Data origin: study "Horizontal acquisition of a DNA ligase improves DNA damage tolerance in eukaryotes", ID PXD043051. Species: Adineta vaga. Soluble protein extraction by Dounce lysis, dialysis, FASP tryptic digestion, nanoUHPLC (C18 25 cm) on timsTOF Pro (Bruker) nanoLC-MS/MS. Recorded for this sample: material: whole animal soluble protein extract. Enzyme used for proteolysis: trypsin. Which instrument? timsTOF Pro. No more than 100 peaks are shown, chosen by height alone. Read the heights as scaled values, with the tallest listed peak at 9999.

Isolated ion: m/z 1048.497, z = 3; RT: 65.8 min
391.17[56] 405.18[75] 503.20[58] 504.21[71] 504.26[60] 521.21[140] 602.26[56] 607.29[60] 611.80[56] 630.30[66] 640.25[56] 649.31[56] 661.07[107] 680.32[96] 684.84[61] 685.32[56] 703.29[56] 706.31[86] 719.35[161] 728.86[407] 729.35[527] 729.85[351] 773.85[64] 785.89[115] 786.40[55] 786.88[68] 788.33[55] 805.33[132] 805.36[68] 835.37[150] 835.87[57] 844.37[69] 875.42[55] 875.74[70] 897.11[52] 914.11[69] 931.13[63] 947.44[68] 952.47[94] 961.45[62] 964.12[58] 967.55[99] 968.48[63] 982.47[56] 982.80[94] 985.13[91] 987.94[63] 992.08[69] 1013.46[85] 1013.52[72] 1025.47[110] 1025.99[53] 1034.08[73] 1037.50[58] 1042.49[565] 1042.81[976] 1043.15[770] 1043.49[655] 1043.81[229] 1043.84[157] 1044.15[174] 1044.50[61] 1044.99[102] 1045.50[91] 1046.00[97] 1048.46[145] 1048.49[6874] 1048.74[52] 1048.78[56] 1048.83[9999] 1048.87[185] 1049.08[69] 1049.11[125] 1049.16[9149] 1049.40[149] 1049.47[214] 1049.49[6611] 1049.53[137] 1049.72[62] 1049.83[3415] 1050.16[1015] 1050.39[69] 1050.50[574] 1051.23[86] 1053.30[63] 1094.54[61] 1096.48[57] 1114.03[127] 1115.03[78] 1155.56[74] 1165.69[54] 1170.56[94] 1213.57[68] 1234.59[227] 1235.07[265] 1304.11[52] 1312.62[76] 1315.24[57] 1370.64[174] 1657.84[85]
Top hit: unidentified
Neutral mass: 3142.469 Da